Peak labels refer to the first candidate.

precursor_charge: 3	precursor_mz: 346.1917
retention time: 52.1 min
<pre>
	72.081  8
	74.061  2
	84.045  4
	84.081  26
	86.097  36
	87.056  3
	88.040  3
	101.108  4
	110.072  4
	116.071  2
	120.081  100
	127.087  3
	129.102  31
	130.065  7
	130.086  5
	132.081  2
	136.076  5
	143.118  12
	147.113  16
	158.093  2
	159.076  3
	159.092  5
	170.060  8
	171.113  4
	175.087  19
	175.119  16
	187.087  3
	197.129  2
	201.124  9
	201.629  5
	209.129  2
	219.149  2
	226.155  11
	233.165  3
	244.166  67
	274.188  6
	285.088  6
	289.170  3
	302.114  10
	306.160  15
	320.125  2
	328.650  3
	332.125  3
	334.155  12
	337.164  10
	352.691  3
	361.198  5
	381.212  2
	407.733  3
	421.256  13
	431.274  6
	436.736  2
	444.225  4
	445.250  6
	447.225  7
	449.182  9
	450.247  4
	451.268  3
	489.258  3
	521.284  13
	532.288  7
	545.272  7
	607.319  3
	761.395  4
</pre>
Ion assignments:
175.119  y1
274.188  y2
421.256  y3
607.319  y4
352.691  y5²⁺
761.395  y6
445.250  y7²⁺
158.093  y1-NH3
436.736  y7-NH3²⁺
72.081  imm. V
84.081  imm. K-NH3
101.108  imm. K
120.081  imm. F
Top candidate: FKGPE[+57.0215]FVR (75%)
Measured neutral mass: 1035.553 Da

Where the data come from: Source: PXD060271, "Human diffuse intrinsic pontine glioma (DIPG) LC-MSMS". Biological source: Homo sapiens. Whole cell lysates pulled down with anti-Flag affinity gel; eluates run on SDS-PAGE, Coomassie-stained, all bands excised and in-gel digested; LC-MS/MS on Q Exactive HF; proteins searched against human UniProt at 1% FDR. Experimental condition: material: cells; extract: anti-Flag immunoprecipitation. The digesting enzyme was trypsin. Fragmentation by HCD; spectra measured on Q Exactive HF.